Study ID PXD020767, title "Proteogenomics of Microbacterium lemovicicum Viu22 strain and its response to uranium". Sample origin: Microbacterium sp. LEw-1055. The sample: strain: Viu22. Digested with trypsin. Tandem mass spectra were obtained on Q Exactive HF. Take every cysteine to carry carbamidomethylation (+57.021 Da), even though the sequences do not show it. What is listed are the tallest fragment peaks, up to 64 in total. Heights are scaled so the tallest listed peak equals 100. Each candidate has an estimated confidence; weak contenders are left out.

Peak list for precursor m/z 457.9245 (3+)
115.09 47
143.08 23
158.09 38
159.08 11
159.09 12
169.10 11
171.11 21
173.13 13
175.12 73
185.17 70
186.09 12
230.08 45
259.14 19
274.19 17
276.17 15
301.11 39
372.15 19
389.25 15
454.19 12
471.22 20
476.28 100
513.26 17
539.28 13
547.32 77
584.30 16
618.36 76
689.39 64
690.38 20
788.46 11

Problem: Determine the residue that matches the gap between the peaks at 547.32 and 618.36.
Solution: Peak-to-peak difference 71.04; matches alanine (A), residue mass 71.04.

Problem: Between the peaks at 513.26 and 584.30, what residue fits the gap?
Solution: Peak-to-peak difference 71.04; matches alanine (A), residue mass 71.04.

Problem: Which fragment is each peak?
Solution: y1 at 175.12 | y2 at 276.17 | y3 at 389.25 | y4 at 476.28 | y5 at 547.32 | y6 at 618.36 | y7 at 689.39 | y8 at 788.46 | b5 at 513.26 | b6 at 584.30 | y1-NH3 at 158.09 | y2-NH3 at 259.14 | a2 at 185.17 | int. AA-CO at 115.09 | int. AA at 143.08 | int. AS at 159.08 | int. AV at 171.11 | int. NA at 186.09 | int. DN at 230.08 | int. DNA at 301.11 | int. DNAA at 372.15

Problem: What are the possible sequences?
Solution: VIDNAAVAAASLTR
Match confidence: 99%

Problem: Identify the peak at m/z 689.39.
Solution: Peak m/z 689.39 -> y7: the last 7 residues (AAASLTR), charge 1+.

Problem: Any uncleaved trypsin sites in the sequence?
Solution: No.

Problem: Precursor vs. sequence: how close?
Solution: Calculated m/z: 457.9245; error: -0.1 ppm.

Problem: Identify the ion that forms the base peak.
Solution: The ion y4 gives the peak at m/z 476.28; it corresponds to the last 4 residues (SLTR), charge 1+.